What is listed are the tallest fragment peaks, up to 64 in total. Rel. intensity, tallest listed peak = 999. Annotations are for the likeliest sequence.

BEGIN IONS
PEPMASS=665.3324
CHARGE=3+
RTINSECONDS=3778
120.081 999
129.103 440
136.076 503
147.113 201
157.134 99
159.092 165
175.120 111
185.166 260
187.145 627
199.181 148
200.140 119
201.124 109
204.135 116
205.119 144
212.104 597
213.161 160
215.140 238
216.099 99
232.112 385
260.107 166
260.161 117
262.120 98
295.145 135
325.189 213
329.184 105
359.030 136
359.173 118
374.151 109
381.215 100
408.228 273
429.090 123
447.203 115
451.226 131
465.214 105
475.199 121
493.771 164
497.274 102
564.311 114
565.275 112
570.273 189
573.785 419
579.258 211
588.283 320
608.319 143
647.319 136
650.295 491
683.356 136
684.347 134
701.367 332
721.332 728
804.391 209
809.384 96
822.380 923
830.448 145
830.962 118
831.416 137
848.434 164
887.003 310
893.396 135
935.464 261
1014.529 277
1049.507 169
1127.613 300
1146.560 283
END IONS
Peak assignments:
* 147.113 = y1
* 204.135 = y2
* 465.214 = y4
* 579.258 = y5
* 650.295 = y6
* 721.332 = y7
* 822.380 = y8
* 935.464 = y9
* 1049.507 = y10
* 1146.560 = y11
* 573.785 = y11^2
* 647.319 = y12^2
* 260.107 = b2
* 374.151 = b3
* 475.199 = b4
* 588.283 = b5
* 701.367 = b6
* 848.434 = b7
* 129.103 = y1-H2O
* 447.203 = y4-H2O
* 565.275 = y11-NH3^2
* 570.273 = b5-H2O
* 683.356 = b6-H2O
* 684.347 = b6-NH3
* 831.416 = b7-NH3
* 232.112 = a2
* 187.145 = internal-TL-CO
* 212.104 = internal-PN
* 215.140 = internal-TL
* 216.099 = internal-NT
* 325.189 = internal-PNL
* 329.184 = internal-NTL
* 359.173 = internal-FPN
* 497.274 = internal-PNLTA
* 120.081 = F immonium
Call: C[Carbamidomethyl]VNTLIFPNLTAANC[Carbamidomethyl]TGK (secure, 99%)
Elemental formula: C85H140N24O27S2 | Share of listed intensity explained: 67% | Observed mass: 1992.975 Da | Residues whose order the peaks leave open: C1-V2, C15-T16

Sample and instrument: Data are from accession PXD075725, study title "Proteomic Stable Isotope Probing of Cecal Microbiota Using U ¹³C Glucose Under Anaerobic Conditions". Proteomic stable isotope probing was used to identify active members of mouse cecal microbiota that assimilate carbon from glucose. Cecal microbiota were incubated anaerobically in deoxygenated M9 medium with 100% U-13C glucose, and proteins were analysed by metaproteomics to measure 13C incorporation. The proteins had been digested by trypsin. Which instrument and fragmentation? Orbitrap Fusion Lumos and HCD.